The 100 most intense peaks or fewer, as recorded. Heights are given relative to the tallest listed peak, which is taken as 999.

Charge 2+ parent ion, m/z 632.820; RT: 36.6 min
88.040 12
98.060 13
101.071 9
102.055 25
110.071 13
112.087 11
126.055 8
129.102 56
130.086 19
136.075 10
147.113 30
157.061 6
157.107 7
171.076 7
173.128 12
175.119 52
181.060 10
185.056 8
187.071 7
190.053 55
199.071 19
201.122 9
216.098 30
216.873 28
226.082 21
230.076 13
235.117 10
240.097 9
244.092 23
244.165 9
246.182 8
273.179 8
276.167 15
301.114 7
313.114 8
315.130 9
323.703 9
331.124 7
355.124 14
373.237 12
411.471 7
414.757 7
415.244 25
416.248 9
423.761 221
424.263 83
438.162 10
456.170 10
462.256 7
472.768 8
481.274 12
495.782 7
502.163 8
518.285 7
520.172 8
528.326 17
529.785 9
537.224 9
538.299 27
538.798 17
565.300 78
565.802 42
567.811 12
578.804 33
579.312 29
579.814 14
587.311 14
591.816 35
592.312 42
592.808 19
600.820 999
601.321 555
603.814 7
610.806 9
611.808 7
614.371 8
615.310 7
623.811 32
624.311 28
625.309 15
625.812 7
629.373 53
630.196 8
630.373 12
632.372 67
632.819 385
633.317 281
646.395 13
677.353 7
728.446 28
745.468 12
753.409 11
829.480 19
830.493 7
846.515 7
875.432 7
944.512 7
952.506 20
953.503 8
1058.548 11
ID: [Acetyl]-M[Oxidation]NDTVTIRTR
Match probability: 75%
Competing matches: [Acetyl]-M[Oxidation]NDTVTLRTR (prob. 25%)
These differ only by I and L, which have the same mass.
Neutral mass: 1263.625 Da
Fragment assignments under the best match: 175.12 (y(1)), 276.17 (y(2)), 646.40 (y(5)), 323.70 (y(5)^2), 745.47 (y(6)), 373.24 (y(6)^2), 846.52 (y(7)), 423.76 (y(7)^2), 481.27 (y(8)^2), 538.30 (y(9)^2), 190.05 (b(1)), 520.17 (b(4)), 157.11 (y(1)-H2O), 415.24 (y(3)-NH3), 528.33 (y(4)-NH3), 629.37 (y(5)-NH3), 728.45 (y(6)-NH3), 414.76 (y(7)-H2O^2), 944.51 (y(8)-NH3), 529.79 (y(9)-NH3^2), 240.10 (b(2)-CH4SO), 355.12 (b(3)-CH4SO), 456.17 (b(4)-CH4SO), 502.16 (b(4)-H2O), 600.82 (precursor-CH4SO^2), 623.81 (precursor-H2O^2), 632.82 (precursor^2), 313.11 (int. NDT-H2O), 331.12 (int. NDT), 88.04 (immonium D), 112.09 (immonium R-NH3), 416.25 (y(3)-NH3+i), 424.26 (y(7)^2+i), 538.80 (y(9)^2+i), 601.32 (precursor-CH4SO^2+i), 624.31 (precursor-H2O^2+i), 630.37 (y(5)-NH3+i), 633.32 (precursor^2+i)
Probable co-eluting peptide: NEGENEASLAQYKESVK [z=3] - 147.11 (y(1)), 244.09 (b(2)), 246.18 (y(2)), 301.11 (b(3)), 462.26 (y(4)), 753.41 (y(6)), 952.51 (y(8))

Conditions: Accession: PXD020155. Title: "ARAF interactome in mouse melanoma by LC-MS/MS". Material from Mus musculus was analysed. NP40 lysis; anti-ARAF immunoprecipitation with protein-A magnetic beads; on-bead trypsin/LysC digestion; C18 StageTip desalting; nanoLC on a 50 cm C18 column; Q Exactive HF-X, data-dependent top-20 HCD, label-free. The peptides come from proteins digested with trypsin. Data were collected with HCD fragmentation on Q Exactive HF-X.